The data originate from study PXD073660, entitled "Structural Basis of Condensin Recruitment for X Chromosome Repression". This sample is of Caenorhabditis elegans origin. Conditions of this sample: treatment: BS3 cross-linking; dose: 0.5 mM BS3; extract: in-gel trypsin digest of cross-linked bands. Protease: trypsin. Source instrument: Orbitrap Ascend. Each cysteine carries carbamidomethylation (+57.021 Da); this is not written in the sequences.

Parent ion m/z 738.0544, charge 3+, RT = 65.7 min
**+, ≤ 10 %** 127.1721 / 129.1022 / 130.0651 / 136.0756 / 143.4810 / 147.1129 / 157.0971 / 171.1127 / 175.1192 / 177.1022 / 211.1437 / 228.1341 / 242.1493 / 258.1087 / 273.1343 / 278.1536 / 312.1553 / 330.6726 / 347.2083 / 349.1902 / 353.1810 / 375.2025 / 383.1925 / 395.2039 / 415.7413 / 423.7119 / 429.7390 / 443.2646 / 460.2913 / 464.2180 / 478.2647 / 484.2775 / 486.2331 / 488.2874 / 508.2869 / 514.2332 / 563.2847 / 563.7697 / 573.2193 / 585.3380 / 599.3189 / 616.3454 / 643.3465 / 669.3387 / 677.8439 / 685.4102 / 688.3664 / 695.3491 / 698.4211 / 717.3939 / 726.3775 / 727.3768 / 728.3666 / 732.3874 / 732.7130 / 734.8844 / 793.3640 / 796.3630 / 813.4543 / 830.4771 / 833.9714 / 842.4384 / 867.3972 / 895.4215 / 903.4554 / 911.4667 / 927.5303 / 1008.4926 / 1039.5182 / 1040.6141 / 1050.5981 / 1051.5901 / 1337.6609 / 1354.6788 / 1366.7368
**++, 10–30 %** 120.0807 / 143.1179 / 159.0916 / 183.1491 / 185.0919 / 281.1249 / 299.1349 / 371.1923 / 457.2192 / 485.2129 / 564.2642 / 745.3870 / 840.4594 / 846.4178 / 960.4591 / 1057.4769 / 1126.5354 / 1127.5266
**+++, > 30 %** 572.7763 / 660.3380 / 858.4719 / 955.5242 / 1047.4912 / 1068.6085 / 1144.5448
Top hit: GLGFLQEIPIPSNWPVDAMK
Assignment confidence: secure
Theoretical neutral mass: 2211.1398 Da | Error: +0.7 ppm | Matched intensity: 84% | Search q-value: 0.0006 | Protein match: Condensin complex subunit capg-1 (capg-1, G5EFJ4) | Residues: 253-272 | Species: Caenorhabditis elegans | Order not fixed by the main ion series: G1-L2
Ions assigned:
ion	m/z
y1	147.11
y2	278.15
y3	349.19
y4	464.22
y5	563.28
y6	660.34
y6++	330.67
y7	846.42
y7++	423.71
y8	960.46
y9	1047.49
y10	1144.54
y10++	572.78
y12	1354.68
y12++	677.84
b2	171.11
b3	228.13
b4	375.20
b5	488.29
b6	616.35
b7	745.39
b8	858.47
b9	955.52
b10	1068.61
b13	1366.74
y1-H2O	129.10
y10-H2O	1126.54
y10-NH3	1127.53
y10-H2O++	563.77
y10-NH3++	564.26
y12-NH3	1337.66
b6-NH3	599.32
b7-H2O	727.38
b7-NH3	728.37
b8-H2O	840.46
b10-H2O	1050.60
b10-NH3	1051.59
a2	143.12
a4	347.21
a5	460.29
a7	717.39
a8	830.48
a9	927.53
a10	1040.61
int(PS-CO)	157.10
int(IP-CO)	183.15
int(PS)	185.09
int(IP)	211.14
int(LQ)	242.15
int(QE)	258.11
int(PSN-H2O)	281.12
int(PSN)	299.13
int(PVD)	312.16
int(LQE-H2O)	353.18
int(LQE)	371.19
int(PVDA)	383.19
int(LQEI)	484.28
int(PSNW)	485.21
int(PVDAM)	514.23
int(PIPSNW)	695.35
imm F	120.08
imm W	159.09